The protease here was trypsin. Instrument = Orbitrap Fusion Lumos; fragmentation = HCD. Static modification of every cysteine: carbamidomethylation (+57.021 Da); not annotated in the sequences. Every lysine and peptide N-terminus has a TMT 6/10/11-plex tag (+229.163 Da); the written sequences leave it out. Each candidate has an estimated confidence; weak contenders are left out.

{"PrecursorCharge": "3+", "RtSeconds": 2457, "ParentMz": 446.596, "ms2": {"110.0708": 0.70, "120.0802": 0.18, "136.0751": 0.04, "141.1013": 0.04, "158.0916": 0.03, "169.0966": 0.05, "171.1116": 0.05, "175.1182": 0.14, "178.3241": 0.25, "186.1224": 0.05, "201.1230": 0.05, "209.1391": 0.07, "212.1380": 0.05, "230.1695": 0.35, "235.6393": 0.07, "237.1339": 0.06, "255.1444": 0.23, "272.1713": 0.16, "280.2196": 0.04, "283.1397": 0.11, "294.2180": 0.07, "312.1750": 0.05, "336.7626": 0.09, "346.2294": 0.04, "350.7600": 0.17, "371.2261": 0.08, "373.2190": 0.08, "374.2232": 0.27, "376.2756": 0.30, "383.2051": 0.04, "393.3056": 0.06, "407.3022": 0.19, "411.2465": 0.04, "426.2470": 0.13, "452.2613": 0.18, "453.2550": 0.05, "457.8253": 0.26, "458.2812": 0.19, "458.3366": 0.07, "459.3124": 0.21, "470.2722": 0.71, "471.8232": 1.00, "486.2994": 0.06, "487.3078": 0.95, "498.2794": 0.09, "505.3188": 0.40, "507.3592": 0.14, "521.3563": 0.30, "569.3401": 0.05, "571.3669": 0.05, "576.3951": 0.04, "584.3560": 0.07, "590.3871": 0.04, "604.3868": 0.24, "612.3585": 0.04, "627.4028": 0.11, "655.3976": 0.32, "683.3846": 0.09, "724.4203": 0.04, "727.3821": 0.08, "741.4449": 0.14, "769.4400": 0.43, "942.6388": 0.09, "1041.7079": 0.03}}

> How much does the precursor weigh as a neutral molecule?
The m/z less the proton mass (1.00728), all multiplied by 3, is 1336.766 Da.

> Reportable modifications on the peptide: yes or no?
No reportable modification.

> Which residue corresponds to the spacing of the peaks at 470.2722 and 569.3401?
A gap of 99.0679 fits valine (V), residue mass 99.0684.

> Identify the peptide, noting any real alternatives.
GSLPANVPTPR
How sure: secure
Alternatives: none close

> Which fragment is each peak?
  175.1182 y1
  272.1713 y2
  373.2190 y3
  470.2722 y4
  235.6393 y4²⁺
  569.3401 y5
  683.3846 y6
  374.2232 b2
  487.3078 b3
  584.3560 b4
  655.3976 b5
  769.4400 b6
  158.0916 y1-NH3
  255.1444 y2-NH3
  452.2613 y4-H2O
  346.2294 a2
  459.3124 a3
  627.4028 a5
  741.4449 a6
  283.1397 internal-PAN
  230.1695 tag ion